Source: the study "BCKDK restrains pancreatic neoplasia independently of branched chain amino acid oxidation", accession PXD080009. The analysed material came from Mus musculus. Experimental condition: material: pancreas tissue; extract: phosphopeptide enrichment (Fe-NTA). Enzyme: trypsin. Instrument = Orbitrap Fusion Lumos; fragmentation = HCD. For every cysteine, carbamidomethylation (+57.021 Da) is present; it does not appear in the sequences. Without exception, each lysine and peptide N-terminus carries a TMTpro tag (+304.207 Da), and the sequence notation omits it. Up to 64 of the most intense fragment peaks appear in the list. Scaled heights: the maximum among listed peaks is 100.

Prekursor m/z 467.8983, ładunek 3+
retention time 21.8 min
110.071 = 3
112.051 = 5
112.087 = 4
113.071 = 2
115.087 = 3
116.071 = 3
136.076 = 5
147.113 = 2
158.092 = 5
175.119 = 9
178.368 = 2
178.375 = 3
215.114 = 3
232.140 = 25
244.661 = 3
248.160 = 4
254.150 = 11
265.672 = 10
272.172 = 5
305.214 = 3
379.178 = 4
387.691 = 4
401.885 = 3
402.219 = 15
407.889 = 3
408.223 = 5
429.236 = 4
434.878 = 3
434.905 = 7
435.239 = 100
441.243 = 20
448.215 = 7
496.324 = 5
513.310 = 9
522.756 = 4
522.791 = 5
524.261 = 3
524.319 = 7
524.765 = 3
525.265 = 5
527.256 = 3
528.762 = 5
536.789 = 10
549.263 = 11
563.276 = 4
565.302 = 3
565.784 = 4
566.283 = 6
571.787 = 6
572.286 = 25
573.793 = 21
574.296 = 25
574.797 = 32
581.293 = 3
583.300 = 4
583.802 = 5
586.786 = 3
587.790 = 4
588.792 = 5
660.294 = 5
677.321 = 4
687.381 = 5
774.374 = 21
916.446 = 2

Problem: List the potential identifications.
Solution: S[Phospho]RPQTSEGR - firm, 99%

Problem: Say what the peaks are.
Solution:
m/z 112.087: R-NH3 immonium
m/z 158.092: y1-NH3
m/z 175.119: y1
m/z 215.114: y2-NH3
m/z 232.140: y2
m/z 265.672: b2-H3PO4++
m/z 305.214: tag ion
m/z 379.178: y7-NH3++
m/z 387.691: y7++
m/z 435.239: p-H3PO4+++
m/z 448.215: y4
m/z 536.789: b7-H3PO4++
m/z 549.263: y5
m/z 565.302: b8-H3PO4++
m/z 660.294: y6-NH3
m/z 677.321: y6
m/z 774.374: y7

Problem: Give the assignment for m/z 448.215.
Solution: The ion y4 gives the peak at m/z 448.215; it corresponds to the last 4 residues (SEGR), charge 1+.

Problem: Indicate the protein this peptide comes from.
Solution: Keratinocyte differentiation factor 1 (Kdf1, A2A9F4), residues 311 to 319.

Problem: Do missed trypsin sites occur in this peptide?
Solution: Missed sites: 0.